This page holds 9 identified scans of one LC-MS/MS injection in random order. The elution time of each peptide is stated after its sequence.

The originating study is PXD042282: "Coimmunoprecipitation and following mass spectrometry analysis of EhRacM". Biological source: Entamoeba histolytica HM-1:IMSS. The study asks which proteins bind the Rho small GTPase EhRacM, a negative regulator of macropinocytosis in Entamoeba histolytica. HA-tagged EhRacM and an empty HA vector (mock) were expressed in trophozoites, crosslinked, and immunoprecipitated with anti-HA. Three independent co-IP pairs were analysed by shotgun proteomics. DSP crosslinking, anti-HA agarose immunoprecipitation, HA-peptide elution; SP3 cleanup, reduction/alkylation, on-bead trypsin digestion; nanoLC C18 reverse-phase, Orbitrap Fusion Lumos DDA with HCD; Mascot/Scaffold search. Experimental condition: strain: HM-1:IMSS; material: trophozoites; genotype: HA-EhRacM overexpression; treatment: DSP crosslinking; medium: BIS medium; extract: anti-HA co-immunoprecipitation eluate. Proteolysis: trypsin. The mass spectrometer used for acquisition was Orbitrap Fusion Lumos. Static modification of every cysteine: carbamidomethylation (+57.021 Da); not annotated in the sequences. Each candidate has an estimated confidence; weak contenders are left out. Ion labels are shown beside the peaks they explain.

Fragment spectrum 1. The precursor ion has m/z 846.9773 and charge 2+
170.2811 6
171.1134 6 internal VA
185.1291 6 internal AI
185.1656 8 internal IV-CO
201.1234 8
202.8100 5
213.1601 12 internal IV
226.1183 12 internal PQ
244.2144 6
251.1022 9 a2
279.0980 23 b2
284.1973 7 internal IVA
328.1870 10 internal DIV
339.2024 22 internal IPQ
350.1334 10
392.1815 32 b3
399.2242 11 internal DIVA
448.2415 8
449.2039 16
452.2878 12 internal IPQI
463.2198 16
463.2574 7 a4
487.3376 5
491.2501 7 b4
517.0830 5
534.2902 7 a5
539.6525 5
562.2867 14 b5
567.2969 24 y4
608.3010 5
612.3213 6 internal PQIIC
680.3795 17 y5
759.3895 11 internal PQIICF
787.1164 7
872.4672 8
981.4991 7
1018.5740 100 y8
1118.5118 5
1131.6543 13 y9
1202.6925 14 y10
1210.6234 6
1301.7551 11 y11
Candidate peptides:
1. YDIVAIPQIICFIK: 99%
Elution time: 89.7 minutes

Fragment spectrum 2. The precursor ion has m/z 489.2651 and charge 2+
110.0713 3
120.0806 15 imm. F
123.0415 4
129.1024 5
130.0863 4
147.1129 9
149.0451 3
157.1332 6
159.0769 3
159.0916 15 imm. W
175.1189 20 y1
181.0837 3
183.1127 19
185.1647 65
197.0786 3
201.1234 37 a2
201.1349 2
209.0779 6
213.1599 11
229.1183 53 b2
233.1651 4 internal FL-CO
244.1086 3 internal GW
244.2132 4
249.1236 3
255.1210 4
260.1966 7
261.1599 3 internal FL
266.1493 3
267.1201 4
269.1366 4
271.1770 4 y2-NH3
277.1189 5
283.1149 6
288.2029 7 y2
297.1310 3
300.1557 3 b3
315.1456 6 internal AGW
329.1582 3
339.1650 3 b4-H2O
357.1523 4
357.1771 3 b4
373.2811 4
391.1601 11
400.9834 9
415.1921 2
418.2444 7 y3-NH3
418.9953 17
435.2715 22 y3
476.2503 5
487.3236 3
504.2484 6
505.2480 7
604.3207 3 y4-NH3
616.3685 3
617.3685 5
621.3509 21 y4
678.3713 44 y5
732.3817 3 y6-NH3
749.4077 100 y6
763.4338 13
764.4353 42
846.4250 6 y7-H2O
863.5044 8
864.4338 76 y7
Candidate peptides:
1. LDAGWFLR: 99%
Likely interfering peptide: LVFENLLK [z=2] - y1 147.1129, b2 213.1599, y2 260.1966, y3 373.2811, y4 487.3236, y5 616.3685, y6 763.4338
Elution time: 73.5 minutes

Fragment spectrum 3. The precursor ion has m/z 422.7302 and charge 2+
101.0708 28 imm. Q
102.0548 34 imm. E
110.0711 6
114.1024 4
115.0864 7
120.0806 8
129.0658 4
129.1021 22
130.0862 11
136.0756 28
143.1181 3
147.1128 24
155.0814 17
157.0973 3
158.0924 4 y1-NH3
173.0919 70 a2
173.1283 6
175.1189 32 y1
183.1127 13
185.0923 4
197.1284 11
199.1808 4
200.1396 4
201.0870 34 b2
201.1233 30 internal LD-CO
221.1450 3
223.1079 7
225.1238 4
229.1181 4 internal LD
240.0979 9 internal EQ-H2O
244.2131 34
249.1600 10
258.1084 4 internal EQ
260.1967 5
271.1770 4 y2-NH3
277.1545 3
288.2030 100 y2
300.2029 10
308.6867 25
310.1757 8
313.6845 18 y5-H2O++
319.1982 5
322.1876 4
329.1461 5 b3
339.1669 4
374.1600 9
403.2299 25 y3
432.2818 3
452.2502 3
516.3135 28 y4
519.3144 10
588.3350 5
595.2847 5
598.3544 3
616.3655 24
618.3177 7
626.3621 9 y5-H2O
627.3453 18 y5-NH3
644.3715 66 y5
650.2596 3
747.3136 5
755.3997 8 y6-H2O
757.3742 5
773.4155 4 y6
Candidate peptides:
1. AEQLDIR: 99%
Elution time: 36.6 minutes

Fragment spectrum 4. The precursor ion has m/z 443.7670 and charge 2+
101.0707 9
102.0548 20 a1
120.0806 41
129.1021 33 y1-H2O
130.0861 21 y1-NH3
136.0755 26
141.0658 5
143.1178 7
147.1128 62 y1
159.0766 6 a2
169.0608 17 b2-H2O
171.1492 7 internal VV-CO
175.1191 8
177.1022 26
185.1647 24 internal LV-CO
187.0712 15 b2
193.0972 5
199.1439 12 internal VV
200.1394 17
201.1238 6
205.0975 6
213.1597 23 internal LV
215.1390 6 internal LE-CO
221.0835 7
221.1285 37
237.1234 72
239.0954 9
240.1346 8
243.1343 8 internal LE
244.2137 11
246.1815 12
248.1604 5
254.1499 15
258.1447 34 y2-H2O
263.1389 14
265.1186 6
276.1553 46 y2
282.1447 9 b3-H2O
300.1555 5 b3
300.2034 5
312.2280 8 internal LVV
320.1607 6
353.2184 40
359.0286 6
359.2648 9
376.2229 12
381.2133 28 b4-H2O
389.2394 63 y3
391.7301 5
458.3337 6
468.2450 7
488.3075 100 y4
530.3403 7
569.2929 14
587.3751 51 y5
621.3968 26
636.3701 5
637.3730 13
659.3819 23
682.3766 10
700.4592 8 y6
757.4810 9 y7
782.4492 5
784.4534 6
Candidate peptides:
1. EGLVVLEK: 99%
Elution time: 51.8 minutes

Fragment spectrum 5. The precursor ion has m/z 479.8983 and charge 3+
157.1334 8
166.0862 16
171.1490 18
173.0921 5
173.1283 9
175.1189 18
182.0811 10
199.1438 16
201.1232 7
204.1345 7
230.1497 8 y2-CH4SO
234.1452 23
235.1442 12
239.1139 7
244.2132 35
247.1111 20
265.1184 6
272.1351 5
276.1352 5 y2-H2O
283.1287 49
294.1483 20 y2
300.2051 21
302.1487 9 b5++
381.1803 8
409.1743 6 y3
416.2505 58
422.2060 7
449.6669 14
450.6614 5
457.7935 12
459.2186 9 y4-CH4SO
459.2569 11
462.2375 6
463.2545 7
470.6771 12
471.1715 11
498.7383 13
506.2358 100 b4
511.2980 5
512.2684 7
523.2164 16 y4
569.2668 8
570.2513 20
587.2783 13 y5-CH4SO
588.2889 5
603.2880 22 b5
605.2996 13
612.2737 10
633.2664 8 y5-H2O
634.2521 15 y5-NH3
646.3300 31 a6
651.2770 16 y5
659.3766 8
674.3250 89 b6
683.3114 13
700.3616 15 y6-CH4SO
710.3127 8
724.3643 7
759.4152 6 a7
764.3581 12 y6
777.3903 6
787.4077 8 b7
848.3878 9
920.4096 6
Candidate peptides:
1. RFSDPAIQNDM[+15.9949]K: 99%
Elution time: 33.5 minutes

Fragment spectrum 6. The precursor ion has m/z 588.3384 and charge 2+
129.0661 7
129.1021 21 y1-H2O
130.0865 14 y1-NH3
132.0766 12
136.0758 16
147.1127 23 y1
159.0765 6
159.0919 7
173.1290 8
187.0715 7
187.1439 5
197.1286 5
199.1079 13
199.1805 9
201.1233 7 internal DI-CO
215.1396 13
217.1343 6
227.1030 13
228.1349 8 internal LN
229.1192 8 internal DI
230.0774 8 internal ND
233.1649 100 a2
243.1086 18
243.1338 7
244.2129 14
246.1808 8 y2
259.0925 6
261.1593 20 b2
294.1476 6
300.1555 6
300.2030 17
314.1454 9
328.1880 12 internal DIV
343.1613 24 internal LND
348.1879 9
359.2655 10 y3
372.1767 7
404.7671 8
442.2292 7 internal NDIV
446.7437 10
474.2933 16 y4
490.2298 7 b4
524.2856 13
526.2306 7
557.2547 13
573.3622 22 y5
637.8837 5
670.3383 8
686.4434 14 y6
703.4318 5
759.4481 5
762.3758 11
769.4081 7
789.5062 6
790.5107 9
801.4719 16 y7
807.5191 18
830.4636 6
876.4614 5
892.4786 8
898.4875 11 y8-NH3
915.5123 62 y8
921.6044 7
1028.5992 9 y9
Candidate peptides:
1. FLNDIVDIVK: 99%
Elution time: 75.6 minutes

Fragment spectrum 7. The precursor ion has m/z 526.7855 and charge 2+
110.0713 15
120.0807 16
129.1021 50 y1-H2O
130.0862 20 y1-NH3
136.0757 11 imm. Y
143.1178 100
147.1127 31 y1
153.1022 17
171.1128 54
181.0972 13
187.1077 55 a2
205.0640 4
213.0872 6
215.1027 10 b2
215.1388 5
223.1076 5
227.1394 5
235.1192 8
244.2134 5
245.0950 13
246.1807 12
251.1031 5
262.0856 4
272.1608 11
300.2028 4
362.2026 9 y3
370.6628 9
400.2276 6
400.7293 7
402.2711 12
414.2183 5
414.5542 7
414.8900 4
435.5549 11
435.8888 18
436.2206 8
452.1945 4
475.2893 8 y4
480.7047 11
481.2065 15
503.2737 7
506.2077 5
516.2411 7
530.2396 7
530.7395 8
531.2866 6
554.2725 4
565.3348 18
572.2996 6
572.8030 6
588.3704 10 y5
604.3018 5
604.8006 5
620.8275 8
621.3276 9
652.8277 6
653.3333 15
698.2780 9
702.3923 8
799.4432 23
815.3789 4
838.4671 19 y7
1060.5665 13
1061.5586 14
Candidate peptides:
1. DVSYLINTK: 99%
Elution time: 54.1 minutes

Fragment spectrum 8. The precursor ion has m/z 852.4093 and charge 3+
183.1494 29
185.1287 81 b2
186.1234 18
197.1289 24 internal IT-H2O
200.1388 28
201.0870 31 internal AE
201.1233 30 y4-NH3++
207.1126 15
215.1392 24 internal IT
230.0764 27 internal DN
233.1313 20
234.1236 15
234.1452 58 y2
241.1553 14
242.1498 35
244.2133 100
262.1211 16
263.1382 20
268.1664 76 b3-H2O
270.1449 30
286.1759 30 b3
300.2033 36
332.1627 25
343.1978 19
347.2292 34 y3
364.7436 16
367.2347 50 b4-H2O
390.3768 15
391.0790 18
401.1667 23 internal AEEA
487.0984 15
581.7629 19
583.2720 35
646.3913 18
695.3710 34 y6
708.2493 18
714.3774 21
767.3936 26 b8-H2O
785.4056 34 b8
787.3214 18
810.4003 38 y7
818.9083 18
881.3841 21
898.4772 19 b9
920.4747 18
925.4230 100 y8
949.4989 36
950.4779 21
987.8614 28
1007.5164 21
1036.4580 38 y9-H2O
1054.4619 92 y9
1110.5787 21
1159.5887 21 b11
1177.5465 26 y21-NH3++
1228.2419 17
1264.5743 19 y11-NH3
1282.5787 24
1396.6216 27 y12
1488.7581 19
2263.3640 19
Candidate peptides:
1. AITVAEEAINFDNLEDDYNAISK: 99%
Elution time: 83.6 minutes

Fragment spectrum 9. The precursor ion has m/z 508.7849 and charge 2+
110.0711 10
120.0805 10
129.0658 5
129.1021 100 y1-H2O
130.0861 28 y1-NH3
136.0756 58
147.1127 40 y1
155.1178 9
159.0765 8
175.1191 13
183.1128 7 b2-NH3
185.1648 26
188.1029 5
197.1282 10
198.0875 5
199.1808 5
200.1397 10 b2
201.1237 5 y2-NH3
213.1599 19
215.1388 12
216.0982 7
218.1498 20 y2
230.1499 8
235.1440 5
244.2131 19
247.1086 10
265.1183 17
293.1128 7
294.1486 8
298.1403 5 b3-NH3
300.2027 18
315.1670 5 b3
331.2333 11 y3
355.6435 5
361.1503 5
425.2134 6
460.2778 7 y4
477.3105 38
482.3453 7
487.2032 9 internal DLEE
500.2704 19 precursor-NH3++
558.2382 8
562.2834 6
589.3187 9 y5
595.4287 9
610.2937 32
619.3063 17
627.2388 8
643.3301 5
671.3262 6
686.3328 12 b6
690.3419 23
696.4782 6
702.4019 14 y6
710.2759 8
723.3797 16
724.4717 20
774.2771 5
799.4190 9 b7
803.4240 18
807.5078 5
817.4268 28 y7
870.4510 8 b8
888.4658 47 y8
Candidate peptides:
1. KADLEELAK: 99%
Elution time: 36.7 minutes